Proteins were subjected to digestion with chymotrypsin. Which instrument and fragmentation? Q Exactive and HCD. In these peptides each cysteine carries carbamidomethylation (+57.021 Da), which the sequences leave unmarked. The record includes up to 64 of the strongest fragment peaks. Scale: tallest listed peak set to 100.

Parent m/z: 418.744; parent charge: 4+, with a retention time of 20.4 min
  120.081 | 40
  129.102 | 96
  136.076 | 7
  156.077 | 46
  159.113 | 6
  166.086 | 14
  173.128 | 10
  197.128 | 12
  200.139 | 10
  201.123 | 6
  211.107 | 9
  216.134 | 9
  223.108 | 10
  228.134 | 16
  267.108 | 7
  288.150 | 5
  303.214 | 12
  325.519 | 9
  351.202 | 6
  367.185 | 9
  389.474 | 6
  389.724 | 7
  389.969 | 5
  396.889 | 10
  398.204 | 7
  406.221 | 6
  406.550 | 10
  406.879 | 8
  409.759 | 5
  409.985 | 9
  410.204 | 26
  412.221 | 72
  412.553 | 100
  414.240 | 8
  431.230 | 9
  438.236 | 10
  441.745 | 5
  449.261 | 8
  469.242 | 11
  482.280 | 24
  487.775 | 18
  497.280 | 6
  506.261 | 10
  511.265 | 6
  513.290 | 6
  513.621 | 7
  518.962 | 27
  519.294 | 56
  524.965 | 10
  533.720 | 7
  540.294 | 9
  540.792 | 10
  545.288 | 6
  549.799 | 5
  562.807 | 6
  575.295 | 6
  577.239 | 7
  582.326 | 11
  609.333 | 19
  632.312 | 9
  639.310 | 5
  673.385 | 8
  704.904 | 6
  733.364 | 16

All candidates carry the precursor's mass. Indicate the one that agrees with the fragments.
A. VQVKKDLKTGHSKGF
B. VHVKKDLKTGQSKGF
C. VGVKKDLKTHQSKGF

Result: A, VQVKKDLKTGHSKGF. The b and y ion matches total 19 for A, 6 for B and 5 for C.

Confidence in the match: firm, 99%
Peak annotations: 166.086: y1 +F, 223.108: y2 +G, 351.202: y3 +K, 438.236: y4 +S, 575.295: y5 +H, 288.150: y5(2+), 632.312: y6 +G, 733.364: y7 +T, 367.185: y7(2+), 431.230: y8(2+) +K, 487.775: y9(2+) +L, 325.519: y9(3+), 545.288: y10(2+) +D, 609.333: y11(2+) +K, 673.385: y12(2+) +K, 449.261: y12(3+), 482.280: y13(3+) +V, 524.965: y14(3+) +Q, 228.134: b2 +VQ, 211.107: b2-17, 200.139: a2, 414.240: precursor-18(4+), 120.081: F immonium